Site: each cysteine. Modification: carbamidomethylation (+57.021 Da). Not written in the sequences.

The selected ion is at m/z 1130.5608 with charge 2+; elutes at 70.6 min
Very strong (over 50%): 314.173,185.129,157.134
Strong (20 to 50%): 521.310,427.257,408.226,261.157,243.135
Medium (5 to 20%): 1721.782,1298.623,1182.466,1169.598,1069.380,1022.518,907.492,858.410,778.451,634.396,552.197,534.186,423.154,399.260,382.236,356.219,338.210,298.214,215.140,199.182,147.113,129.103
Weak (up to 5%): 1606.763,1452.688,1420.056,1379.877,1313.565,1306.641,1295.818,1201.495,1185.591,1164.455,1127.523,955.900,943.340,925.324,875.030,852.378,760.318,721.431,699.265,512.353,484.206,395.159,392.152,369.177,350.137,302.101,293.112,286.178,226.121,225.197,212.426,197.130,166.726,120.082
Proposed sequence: ALELLN(deam)SGYEFDEGSIIFNK
Confidence: 98%
Chemical formula: C103H154N22O35 | Calculated mass: 2259.0947 Da | Error: +5.5 ppm | Bond coverage: 14 of 19 | Protein: ATP synthase F(1) complex subunit gamma, mitochondrial (ATP5F1C, P36542) | Protein positions: 170-189 | Taxon: Homo sapiens | Measured neutral mass: 2259.107 Da
Explained peaks:
imm. F	120.082
y1-H2O	129.103
y1	147.113
a2	157.134
b2	185.129
LE-CO internal	215.140
LE internal	243.135
y2	261.157
a3	286.178
YE internal	293.112
DEG internal	302.101
b3	314.173
LEL-H2O internal	338.210
GYE internal	350.137
LEL internal	356.219
a4	399.260
y3	408.226
N(deam)SGY internal	423.154
b4	427.257
y4	521.310
y5	634.396
y6	721.431
y7	778.451
y15-NH3²⁺	852.378
y8	907.492
y9	1022.518
y10	1169.598
y11	1298.623

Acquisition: Sample organism: Homo sapiens. Sample details: clinical group: histologically normal; time: adult; material: heart; extract: basic reversed-phase peptide fractionation; method: basic reversed-phase fractionation, LTQ Orbitrap Velos; fraction: 25. The fragments were produced by HCD.